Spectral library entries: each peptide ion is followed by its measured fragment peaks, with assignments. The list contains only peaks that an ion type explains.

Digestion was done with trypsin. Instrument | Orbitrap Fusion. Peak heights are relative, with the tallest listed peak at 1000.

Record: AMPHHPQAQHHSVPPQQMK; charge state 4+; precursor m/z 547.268
(129.102,108) (y1-H2O)
(159.113,89) (int SV-CO)
(175.090,766) (a2)
(187.108,82) (int SV)
(203.085,121) (b2)
(235.119,912) (int PH)
(278.154,81) (y2)
(323.171,82) (int PPQ)
(364.692,243) (y6++)
(372.178,312) (int PHH)
(406.212,81) (y3)
(451.230,113) (int PPQQ)
(526.272,112) (y9++)
(583.957,101) (y15+++)
(631.323,235) (y5)
(661.996,245) (y17+++)
(699.332,79) (int PQAQHH)
(728.376,1000) (y6)
(798.398,75) (y14-NH3++)
(806.904,447) (y14++)
(827.445,112) (y7)
(866.431,84) (y15-H2O++)
(875.432,166) (y15++)
(914.471,175) (y8)
Posterior probability: 99%

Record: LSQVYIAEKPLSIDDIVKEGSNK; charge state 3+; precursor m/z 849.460
(129.102,512) (y1-H2O)
(136.075,110) (imm. Y)
(173.128,126) (a2)
(183.113,117) (b2-H2O)
(201.123,112) (b2)
(216.097,220) (int SQ)
(249.159,128) (int YI-CO)
(277.154,130) (int YI)
(311.171,520) (b3-H2O)
(315.166,217) (int SQV)
(329.181,615) (b3)
(348.191,129) (y3)
(400.255,159) (a4)
(405.209,229) (y4)
(428.250,280) (b4)
(477.233,166) (int YIAE)
(478.231,124) (int SQVY)
(534.252,232) (y5)
(573.303,110) (b5-H2O)
(591.314,209) (b5)
(662.347,406) (y6)
(757.906,397) (y14++)
(761.415,291) (y7)
(821.954,396) (y15++)
(874.499,146) (y8)
(886.472,210) (y16++)
(921.993,696) (y17++)
(978.536,433) (y18++)
(989.526,207) (y9)
(1051.557,148) (y19-NH3++)
(1060.067,1000) (y19++)
(1104.554,246) (y10)
(1109.600,308) (y20++)
(1217.641,203) (y11)
(1304.665,140) (y12)
(1514.805,652) (y14)
Posterior probability: 99%

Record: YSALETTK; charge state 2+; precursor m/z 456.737
(129.102,70) (y1-H2O)
(130.086,30) (y1-NH3)
(136.076,1000) (imm. Y)
(147.113,59) (y1)
(157.133,45) (int AL-CO)
(185.128,39) (int AL)
(223.108,246) (a2)
(230.149,26) (y2-H2O)
(233.092,75) (b2-H2O)
(243.134,39) (int LE)
(248.160,99) (y2)
(251.103,89) (b2)
(272.160,19) (int SAL)
(304.128,38) (b3-H2O)
(349.208,169) (y3)
(460.241,45) (y4-H2O)
(478.250,94) (y4)
(591.335,111) (y5)
(644.361,29) (y6-H2O)
(662.372,252) (y6)
(731.396,61) (y7-H2O)
(749.405,336) (y7)
Posterior probability: 99%

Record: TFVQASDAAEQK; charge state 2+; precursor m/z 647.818
(120.081,145) (imm. F)
(129.102,44) (y1-H2O)
(147.113,54) (y1)
(200.103,28) (int QA)
(221.128,1000) (a2)
(228.134,100) (int VQ)
(240.098,34) (int EQ-H2O)
(249.123,521) (b2)
(257.160,32) (y2-H2O)
(258.109,34) (int EQ)
(258.144,145) (y2-NH3)
(275.171,104) (y2)
(345.140,47) (int ASDA)
(386.203,149) (y3-H2O)
(404.212,37) (y3)
(475.250,91) (y4)
(546.286,99) (y5)
(661.316,36) (y6)
(748.347,128) (y7)
(749.338,28) (b7)
(819.384,224) (y8)
(929.432,42) (y9-H2O)
(930.418,187) (y9-NH3)
(947.439,51) (y9)
(1046.509,102) (y10)
Posterior probability: 99%

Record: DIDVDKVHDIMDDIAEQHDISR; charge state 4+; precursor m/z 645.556
(175.119,37) (y1)
(201.123,1000) (a2)
(229.118,146) (b2)
(244.129,44) (int DK)
(253.093,52) (int HD)
(314.164,56) (y5++)
(344.145,131) (b3)
(362.102,46) (int MDD)
(369.188,45) (y6-H2O++)
(369.680,56) (y6-NH3++)
(375.235,85) (y3)
(478.233,78) (y8++)
(490.261,130) (y4)
(519.248,42) (b9++)
(534.775,37) (y9++)
(627.321,184) (y5)
(649.803,37) (y11++)
(650.305,43) (y11++ iso1)
(715.324,56) (y12++)
(755.378,131) (y6)
(756.339,48) (b13++)
(771.868,42) (y13++)
(784.367,71) (y20+++)
(884.422,135) (y7)
(897.908,83) (y15++)
(898.408,111) (y15++ iso1)
(955.456,146) (y8)
Posterior probability: 99%